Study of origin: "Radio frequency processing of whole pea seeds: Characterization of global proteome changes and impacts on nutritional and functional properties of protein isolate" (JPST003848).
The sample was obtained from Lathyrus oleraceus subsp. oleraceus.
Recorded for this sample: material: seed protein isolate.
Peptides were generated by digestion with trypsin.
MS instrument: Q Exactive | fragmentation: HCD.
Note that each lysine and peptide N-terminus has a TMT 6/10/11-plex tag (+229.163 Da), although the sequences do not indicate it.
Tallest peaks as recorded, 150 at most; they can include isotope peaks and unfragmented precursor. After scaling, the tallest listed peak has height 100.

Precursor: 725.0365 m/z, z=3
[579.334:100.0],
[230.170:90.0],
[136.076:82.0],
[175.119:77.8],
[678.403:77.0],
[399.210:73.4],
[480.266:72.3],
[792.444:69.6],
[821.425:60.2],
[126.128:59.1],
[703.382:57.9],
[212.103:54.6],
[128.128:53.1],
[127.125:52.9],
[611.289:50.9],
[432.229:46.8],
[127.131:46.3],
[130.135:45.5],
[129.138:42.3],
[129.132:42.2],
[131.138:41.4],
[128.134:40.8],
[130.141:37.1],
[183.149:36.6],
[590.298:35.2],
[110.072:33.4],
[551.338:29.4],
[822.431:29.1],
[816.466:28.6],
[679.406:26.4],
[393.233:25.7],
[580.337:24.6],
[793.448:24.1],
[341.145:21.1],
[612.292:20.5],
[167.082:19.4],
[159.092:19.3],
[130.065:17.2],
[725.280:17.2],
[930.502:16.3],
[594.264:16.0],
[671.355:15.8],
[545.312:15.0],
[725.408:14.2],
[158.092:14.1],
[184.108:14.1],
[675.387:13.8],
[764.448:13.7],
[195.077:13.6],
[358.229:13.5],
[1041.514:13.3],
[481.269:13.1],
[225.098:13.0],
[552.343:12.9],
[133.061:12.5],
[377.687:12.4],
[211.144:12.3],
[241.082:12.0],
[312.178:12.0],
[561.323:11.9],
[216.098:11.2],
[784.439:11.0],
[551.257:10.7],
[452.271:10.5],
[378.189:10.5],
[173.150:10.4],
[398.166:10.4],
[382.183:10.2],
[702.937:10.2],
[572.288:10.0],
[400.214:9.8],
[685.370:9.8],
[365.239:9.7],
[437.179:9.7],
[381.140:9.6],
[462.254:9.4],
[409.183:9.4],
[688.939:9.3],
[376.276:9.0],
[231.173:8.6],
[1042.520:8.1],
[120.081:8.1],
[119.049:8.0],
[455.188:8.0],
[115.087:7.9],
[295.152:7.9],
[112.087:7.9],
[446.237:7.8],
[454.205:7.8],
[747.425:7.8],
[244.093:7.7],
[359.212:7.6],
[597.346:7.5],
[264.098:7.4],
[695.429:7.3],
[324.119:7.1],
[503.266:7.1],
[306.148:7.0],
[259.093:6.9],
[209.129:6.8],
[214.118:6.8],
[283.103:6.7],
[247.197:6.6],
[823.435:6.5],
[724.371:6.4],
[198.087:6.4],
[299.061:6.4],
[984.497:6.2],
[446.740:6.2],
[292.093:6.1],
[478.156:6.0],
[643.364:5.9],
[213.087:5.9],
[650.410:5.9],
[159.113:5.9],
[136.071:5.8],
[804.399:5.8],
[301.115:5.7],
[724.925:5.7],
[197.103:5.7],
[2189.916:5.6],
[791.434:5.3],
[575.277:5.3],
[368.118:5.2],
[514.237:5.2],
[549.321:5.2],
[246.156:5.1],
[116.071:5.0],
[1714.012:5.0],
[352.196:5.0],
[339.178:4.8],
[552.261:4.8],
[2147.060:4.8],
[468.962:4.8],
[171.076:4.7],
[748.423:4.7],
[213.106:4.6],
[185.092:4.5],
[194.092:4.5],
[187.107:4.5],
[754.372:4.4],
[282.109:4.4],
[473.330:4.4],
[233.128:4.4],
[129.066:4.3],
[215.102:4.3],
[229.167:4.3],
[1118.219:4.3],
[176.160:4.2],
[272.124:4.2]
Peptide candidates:
#1 YSVVNPNEGYPLPDSHR	0.99
Elemental formula: C94[13C]4H146N25[15N]O30 | Calculated monoisotopic mass: 2172.0803 Da | Explained intensity: 71% | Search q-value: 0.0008 | Taxon: Pisum sativum
Peaks accounted for:
mz,ion
110.072,immonium H
112.087,immonium R-17
126.128,tag reporter
127.125,tag reporter
127.131,tag reporter
128.128,tag reporter
128.134,tag reporter
129.132,tag reporter
129.138,tag reporter
130.135,tag reporter
130.141,tag reporter
131.138,tag reporter
136.076,immonium Y
158.092,y1-17
159.113,int SV-28
175.119,y1
183.149,int PL-28
184.108,int NP-28
185.092,int PD-28
187.107,int SV
197.103,int SH-28
211.144,int PL
212.103,int NP
213.087,int PD
213.106,int NP isotope
214.118,int VN
216.098,int NE-28
225.098,int SH
230.170,whole tag
231.173,whole tag isotope
244.093,int NE
283.103,int NEG-18
295.152,y2-17
301.115,int NEG
306.148,y5^2+
312.178,y2
341.145,int PNE
365.239,a1
382.183,y3-17
393.233,b1
398.166,int PNEG
399.210,y3
400.214,y3 isotope
437.179,int PDSH
452.271,a2
455.188,int NPNE
462.254,b2-18
480.266,b2
481.269,b2 isotope
514.237,y4
551.338,a3
552.343,a3 isotope
561.323,b3-18
579.334,b3
580.337,b3 isotope
594.264,y5-17
611.289,y5
612.292,y5 isotope
650.410,a4
678.403,b4
679.406,b4 isotope
764.448,a5
792.444,b5
793.448,b5 isotope
804.399,y7-17
821.425,y7
822.431,y7 isotope
823.435,y7 2nd isotope
984.497,y8
1041.514,y9
1042.520,y9 isotope